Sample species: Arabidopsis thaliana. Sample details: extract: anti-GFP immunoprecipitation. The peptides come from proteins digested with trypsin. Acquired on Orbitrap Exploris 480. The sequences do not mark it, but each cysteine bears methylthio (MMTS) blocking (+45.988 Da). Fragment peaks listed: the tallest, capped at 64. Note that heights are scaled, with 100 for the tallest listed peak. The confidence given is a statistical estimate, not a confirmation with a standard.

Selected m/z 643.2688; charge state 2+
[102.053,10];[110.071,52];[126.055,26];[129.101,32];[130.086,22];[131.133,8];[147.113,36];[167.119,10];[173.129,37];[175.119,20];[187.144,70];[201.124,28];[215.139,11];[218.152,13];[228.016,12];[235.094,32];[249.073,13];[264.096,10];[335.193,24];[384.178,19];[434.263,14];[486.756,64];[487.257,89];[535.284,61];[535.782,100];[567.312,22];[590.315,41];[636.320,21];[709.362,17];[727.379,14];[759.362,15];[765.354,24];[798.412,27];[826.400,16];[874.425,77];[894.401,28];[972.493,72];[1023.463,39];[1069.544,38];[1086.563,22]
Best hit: LCEEESDVTSK
Match probability: 0.99
Other possibilities: none found
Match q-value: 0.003
Neutral mass: 1284.523 Da
Residues whose order the peaks leave open: L1-C2, S6-D7, T9-S10
Peak annotations:
[102.053,10] <?>;[110.071,52] <?>;[126.055,26] <?>;[129.101,32] <y1-H2O+>;[130.086,22] <y1-NH3+>;[131.133,8] <?>;[147.113,36] <y1+>;[167.119,10] <?>;[173.129,37] <?>;[175.119,20] <?>;[187.144,70] <?>;[201.124,28] <?>;[215.139,11] <?>;[218.152,13] <?>;[228.016,12] <?>;[235.094,32] <a2+>;[249.073,13] <?>;[264.096,10] <?>;[335.193,24] <y3+>;[384.178,19] <?>;[434.263,14] <y4+>;[486.756,64] <?>;[487.257,89] <?>;[535.284,61] <?>;[535.782,100] <?>;[567.312,22] <?>;[590.315,41] <?>;[636.320,21] <y6+>;[709.362,17] <?>;[727.379,14] <?>;[759.362,15] <?>;[765.354,24] <y7+>;[798.412,27] <?>;[826.400,16] <?>;[874.425,77] <?>;[894.401,28] <y8+>;[972.493,72] <?>;[1023.463,39] <y9+>;[1069.544,38] <?>;[1086.563,22] <?>